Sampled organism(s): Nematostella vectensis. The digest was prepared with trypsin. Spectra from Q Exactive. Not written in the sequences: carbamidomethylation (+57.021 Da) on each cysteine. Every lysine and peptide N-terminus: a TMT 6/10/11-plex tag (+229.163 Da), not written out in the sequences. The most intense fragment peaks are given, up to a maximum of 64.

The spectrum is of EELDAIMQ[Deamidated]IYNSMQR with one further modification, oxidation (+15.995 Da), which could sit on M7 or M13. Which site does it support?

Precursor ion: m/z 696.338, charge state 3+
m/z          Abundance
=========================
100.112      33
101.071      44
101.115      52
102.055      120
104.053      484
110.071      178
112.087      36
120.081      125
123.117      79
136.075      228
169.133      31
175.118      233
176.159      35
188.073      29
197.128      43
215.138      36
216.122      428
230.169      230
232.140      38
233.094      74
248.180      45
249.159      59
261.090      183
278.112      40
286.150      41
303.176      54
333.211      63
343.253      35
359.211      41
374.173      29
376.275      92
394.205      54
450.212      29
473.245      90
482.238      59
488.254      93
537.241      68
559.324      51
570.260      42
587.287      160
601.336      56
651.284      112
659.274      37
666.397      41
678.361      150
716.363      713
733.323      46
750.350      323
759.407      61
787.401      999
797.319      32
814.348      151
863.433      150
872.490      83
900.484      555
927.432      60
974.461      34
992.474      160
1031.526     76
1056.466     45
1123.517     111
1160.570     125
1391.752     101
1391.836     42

Assigned site M13: EELDAIMQ[Deamidated]IYNSM[Oxidation]QR. The signal assigned to y(5) at 651.284, y(6) at 814.348 and b(8) at 1160.570 is compatible with M13 and not with M7.

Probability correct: 99%
Labelled peaks: 175.118: y(1) +R | 303.176: y(2) +Q | 450.212: y(3) +M[Oxidation] | 537.241: y(4) +S | 651.284: y(5) +N | 814.348: y(6) +Y | 927.432: y(7) +I | 1056.466: y(8) +Q[Deamidated] | 359.211: b(1) +E | 488.254: b(2) +E | 601.336: b(3) +L | 716.363: b(4) +D | 787.401: b(5) +A | 900.484: b(6) +I | 1031.526: b(7) +M | 1160.570: b(8) +Q[Deamidated] | 286.150: y(2)-NH3 | 473.245: y(4)-CH4SO | 587.287: y(5)-CH4SO | 750.350: y(6)-CH4SO | 797.319: y(6)-NH3 | 863.433: y(7)-CH4SO | 992.474: y(8)-CH4SO | 1123.517: y(9)-CH4SO | 759.407: a(5) | 872.490: a(6) | 233.094: internal MQ[Deamidated]-CO | 261.090: internal MQ[Deamidated] | 278.112: internal YN | 374.173: internal IMQ[Deamidated] | 101.071: immonium Q | 102.055: immonium E | 104.053: immonium M | 112.087: immonium R-NH3 | 136.075: immonium Y | 230.169: tag ion